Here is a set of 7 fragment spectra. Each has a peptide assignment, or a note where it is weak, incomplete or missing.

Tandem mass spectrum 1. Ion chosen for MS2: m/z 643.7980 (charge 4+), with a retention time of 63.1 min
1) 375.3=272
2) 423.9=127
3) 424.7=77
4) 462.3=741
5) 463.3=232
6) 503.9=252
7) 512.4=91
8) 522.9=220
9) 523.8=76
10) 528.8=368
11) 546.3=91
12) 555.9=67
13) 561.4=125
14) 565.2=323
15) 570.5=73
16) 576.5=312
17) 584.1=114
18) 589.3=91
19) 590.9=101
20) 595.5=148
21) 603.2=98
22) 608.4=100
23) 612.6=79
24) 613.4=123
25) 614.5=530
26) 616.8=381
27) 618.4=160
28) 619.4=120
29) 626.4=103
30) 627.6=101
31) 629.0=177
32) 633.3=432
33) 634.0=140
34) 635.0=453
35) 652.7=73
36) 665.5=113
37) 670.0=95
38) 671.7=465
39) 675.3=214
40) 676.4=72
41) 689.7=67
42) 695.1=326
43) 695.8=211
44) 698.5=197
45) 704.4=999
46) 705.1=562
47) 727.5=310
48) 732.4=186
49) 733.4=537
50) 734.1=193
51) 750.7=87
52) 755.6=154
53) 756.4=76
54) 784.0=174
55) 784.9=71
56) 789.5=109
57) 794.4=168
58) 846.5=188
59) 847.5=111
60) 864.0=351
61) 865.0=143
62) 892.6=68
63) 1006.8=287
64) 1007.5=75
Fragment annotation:
| m/z | ion |
|---|---|
| 375.3 | y3 |
| 462.3 | y4 |
| 561.4 | y5 |
| 618.4 | y6 |
| 675.3 | y7 |
| 732.4 | y8 |
| 789.5 | y9 |
| 846.5 | y10 |
| 423.9 | y10++ |
| 589.3 | y14++ |
| 512.4 | b6++ |
| 555.9 | b7++ |
| 670.0 | b11++ |
| 755.6 | b14++ |
| 784.0 | b15++ |
| 864.0 | b16++ |
| 576.5 | b16+++ |
| 892.6 | b17++ |
| 614.5 | b18+++ |
| 671.7 | b21+++ |
| 704.4 | b22+++ |
| 733.4 | b23+++ |
| 1006.8 | b21++ or y11 |
| 463.3 | y4 M+1 |
| 676.4 | y7 M+1 |
| 847.5 | y10 M+1 |
Suggested sequence: [TMTpro]-HYSSSR[Deamidated]SGGGGGGGGC[Carbamidomethyl]GGGGGVSSLR (prob. 75%)

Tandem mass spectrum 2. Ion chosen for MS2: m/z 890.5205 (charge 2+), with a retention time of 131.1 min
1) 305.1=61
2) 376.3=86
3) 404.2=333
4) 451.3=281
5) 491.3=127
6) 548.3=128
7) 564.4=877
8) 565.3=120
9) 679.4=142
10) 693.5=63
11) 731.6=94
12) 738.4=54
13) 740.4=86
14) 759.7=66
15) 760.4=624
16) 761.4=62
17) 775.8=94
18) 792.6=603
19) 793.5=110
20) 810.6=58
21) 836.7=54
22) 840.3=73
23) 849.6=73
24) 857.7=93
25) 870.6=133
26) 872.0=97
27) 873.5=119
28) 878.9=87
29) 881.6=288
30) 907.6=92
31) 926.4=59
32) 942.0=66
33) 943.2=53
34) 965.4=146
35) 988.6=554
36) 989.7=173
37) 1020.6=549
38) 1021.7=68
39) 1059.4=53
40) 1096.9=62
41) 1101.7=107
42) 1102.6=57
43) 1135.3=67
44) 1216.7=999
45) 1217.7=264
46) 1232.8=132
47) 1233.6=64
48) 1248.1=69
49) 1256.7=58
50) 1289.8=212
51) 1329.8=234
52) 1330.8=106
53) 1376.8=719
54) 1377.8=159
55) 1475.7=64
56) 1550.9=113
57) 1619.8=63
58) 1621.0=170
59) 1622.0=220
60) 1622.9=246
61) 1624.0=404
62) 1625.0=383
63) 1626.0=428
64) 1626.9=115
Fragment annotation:
| m/z | ion |
|---|---|
| 451.3 | y1 |
| 564.4 | y2 |
| 679.4 | y3 |
| 792.6 | y4 |
| 907.6 | y5 |
| 1020.6 | y6 |
| 1232.8 | y8 |
| 1289.8 | y9 |
| 1376.8 | y10 |
| 404.2 | b1 |
| 491.3 | b2 |
| 548.3 | b3 |
| 760.4 | b5 |
| 873.5 | b6 |
| 988.6 | b7 |
| 1101.7 | b8 |
| 1216.7 | b9 |
| 1329.8 | b10 |
| 376.3 | a1 |
| 881.6 | precursor-H2O++ |
| 565.3 | y2 M+1 |
| 761.4 | b5 M+1 |
| 793.5 | y4 M+1 |
| 989.7 | b7 M+1 |
| 1021.7 | y6 M+1 |
| 1102.6 | b8 M+1 |
| 1217.7 | b9 M+1 |
| 1233.6 | y8 M+1 |
| 1330.8 | b10 M+1 |
| 1377.8 | y10 M+1 |
Suggested sequence: [TMTpro]-VSGPDLDLN[Deamidated]LK[TMTpro] (prob. 99%)
Precursor error: -0.6 ppm

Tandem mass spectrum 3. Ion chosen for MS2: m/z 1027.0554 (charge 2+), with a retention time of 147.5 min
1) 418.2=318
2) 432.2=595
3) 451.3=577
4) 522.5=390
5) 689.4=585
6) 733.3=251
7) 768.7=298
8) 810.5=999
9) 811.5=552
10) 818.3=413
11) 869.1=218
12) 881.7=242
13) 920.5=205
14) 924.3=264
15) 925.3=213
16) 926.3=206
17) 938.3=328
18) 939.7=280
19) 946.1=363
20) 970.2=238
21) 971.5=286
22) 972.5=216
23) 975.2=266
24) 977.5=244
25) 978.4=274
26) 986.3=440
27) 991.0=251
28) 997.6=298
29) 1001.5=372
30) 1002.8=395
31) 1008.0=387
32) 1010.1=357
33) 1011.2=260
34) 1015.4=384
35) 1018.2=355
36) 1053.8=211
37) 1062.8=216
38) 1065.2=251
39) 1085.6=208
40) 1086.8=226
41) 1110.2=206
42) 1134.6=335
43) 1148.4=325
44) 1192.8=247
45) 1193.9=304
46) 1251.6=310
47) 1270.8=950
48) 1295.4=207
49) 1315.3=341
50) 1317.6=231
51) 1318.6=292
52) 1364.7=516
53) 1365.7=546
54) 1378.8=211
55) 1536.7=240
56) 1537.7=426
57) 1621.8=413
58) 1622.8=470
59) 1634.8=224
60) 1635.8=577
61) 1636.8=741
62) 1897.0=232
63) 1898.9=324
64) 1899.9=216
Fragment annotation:
| m/z | ion |
|---|---|
| 432.2 | y4 |
| 1251.6 | y11 |
| 1364.7 | y12 |
| 1536.7 | y14 |
| 1635.8 | y15 |
| 818.3 | y15++ |
| 418.2 | b1 |
| 689.4 | b4 |
| 1001.5 | b7 |
| 1378.8 | b10 |
| 1621.8 | b12 |
| 1018.2 | precursor-H2O++ |
| 1365.7 | y12 M+1 |
| 1622.8 | b12 M+1 |
Suggested sequence: [TMTpro]-IVGDLAQFMVQN[Deamidated]GLSR (prob. 99%)
Precursor error: -1.8 ppm

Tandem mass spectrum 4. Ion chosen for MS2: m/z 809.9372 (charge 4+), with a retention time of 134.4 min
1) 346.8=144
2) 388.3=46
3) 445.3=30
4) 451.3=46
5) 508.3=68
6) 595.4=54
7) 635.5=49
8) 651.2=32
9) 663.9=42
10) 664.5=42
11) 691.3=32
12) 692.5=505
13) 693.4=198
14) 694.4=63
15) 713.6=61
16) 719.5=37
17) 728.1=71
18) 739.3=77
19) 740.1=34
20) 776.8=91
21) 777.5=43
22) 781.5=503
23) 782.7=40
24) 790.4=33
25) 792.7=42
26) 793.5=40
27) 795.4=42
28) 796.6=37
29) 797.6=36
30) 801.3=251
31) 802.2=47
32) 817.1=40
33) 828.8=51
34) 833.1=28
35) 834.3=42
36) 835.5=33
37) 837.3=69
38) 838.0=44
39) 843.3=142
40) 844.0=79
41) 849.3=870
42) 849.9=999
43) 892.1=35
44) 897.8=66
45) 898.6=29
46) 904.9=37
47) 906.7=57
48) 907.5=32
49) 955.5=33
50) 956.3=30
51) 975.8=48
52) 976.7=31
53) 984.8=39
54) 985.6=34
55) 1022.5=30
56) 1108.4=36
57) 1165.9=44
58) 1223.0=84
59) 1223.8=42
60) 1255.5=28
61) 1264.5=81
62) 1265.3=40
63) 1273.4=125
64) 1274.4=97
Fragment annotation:
| m/z | ion |
|---|---|
| 451.3 | y1 |
| 508.3 | y2 |
| 595.4 | y3 |
| 692.5 | y4 |
| 346.8 | y4++ |
| 1022.5 | y7 |
| 906.7 | y11++ |
| 984.8 | y13++ |
| 955.5 | b5 |
| 1223.0 | b17++ |
| 1273.4 | b18++ |
| 843.3 | b14-H3PO4++ |
| 1264.5 | b18-H2O++ |
| 693.4 | y4 M+1 |
Suggested sequence: [TMTpro]-QLS[Phospho]LEGSGLGVEDLK[TMTpro]DNTPSGK[TMTpro] (prob. 55%); [TMTpro]-QLSLEGS[Phospho]GLGVEDLK[TMTpro]DNTPSGK[TMTpro] (prob. 35%)
Same sequence; the site is what is uncertain.

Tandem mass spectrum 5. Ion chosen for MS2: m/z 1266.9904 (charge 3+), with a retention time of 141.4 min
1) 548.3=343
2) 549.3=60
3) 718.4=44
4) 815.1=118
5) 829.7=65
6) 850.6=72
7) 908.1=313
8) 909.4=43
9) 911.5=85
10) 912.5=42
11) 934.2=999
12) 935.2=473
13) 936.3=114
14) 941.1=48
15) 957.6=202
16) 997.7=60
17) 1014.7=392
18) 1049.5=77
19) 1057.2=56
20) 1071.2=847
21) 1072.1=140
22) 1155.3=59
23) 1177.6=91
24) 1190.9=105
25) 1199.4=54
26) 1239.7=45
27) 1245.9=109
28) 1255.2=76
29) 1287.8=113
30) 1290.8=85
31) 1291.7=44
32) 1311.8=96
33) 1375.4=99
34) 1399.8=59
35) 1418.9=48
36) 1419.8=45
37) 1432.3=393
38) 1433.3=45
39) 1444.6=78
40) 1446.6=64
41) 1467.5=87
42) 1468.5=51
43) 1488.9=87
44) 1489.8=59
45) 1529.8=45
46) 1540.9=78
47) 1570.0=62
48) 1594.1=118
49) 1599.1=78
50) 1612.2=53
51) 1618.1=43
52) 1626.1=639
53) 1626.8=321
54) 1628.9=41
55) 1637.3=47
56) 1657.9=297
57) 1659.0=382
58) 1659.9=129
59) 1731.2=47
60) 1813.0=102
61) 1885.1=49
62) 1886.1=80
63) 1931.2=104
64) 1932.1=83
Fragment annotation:
| m/z | ion |
|---|---|
| 548.3 | y4 |
| 718.4 | y6 |
| 1049.5 | y9 |
| 1177.6 | y10 |
| 1290.8 | y11 |
| 1418.9 | y12 |
| 1657.9 | y15 |
| 829.7 | y15++ |
| 1886.1 | y17 |
| 1444.6 | y26++ |
| 911.5 | b5 |
| 1529.8 | b10 |
| 1628.9 | b11 |
| 815.1 | b11++ |
| 850.6 | b12++ |
| 908.1 | b13++ |
| 957.6 | b14++ |
| 1014.7 | b15++ |
| 1071.2 | b16++ |
| 1190.9 | b19++ |
| 1255.2 | b20++ |
| 1311.8 | b21++ |
| 1375.4 | b22++ |
| 1432.3 | b23++ |
| 1467.5 | b24++ |
| 1570.0 | b26++ |
| 1626.1 | b27++ |
| 1813.0 | b30++ |
| 549.3 | y4 M+1 |
| 912.5 | b5 M+1 |
| 1291.7 | y11 M+1 |
| 1419.8 | y12 M+1 |
Suggested sequence: [TMTpro]-LQVEHPC[Carbamidomethyl]TEMVADVN[Deamidated]LPAAQLQIAM[Oxidation]GIPLYR (prob. 70%); [TMTpro]-LQVEHPC[Carbamidomethyl]TEMVADVNLPAAQ[Deamidated]LQIAM[Oxidation]GIPLYR (prob. 10%)
Same sequence; the site is what is uncertain.

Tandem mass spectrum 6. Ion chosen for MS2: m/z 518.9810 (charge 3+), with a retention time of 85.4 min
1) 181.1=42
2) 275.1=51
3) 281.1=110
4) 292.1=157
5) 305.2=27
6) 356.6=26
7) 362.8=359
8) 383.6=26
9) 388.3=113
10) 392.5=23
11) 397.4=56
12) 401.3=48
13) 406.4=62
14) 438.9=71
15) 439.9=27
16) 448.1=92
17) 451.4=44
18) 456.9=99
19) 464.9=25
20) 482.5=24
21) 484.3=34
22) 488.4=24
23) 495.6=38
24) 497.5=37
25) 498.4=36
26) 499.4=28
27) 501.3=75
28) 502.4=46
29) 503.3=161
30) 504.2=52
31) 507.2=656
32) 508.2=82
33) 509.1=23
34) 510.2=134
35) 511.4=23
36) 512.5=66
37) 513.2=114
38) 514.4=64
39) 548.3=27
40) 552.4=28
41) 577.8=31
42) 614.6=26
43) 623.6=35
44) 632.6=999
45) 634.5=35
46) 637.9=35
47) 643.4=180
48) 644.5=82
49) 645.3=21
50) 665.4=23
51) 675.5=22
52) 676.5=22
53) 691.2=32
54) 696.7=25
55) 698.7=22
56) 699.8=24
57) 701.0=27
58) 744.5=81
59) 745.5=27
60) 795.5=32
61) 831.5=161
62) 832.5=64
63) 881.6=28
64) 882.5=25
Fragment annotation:
| m/z | ion |
|---|---|
| 401.3 | y3 |
| 643.4 | y5 |
| 744.5 | y6 |
| 831.5 | y7 |
| 632.6 | y8++ |
| 292.1 | b2 |
| 362.8 | b3++ |
| 456.9 | b5++ |
| 577.8 | b7++ |
| 634.5 | b8++ |
| 448.1 | b5-H2O++ |
| 513.2 | precursor-H2O+++ |
| 644.5 | y5 M+1 |
| 745.5 | y6 M+1 |
| 832.5 | y7 M+1 |
Suggested sequence: YQK[TMTpro]STELLIR (prob. 99%)
Precursor error: +7.1 ppm

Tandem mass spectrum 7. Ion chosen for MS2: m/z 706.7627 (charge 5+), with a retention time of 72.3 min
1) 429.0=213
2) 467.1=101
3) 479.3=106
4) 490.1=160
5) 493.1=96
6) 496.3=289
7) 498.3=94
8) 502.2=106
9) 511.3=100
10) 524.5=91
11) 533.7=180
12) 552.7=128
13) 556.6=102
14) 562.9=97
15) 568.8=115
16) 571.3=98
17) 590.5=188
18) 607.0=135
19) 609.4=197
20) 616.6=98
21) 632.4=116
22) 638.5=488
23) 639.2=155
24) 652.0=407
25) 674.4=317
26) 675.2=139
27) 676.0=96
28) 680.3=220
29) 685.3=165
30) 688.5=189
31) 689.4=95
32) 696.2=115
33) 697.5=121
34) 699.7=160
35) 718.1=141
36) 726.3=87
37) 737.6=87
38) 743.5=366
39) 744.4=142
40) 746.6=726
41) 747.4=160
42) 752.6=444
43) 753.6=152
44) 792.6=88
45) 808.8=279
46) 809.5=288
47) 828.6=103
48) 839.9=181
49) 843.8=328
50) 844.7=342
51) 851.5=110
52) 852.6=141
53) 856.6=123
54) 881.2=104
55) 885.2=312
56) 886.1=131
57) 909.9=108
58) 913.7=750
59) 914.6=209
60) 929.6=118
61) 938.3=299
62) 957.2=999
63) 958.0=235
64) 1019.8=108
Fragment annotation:
| m/z | ion |
|---|---|
| 674.4 | y12++ |
| 746.6 | y14++ |
| 856.6 | y16++ |
| 885.2 | y17++ |
| 913.7 | y18++ |
| 957.2 | y19++ |
| 638.5 | y19+++ |
| 652.0 | b8++ |
| 752.6 | b11++ |
| 938.3 | b16++ |
| 1019.8 | b17++ |
| 726.3 | b5 or y8-H2O |
Suggested sequence: [TMTpro]-YGSGGGSK[TMTpro]GGSISGGGYGSGGGK[TMTpro]HSSGGGSR with an M+1 precursor (prob. 35%)

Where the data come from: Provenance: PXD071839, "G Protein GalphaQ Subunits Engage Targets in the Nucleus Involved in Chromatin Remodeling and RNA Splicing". The analysed material came from Homo sapiens. Proteolytic enzyme: trypsin. The mass spectrometer used was Orbitrap Fusion, with CID as the fragmentation method. Fragment tolerance: 0.5 m/z.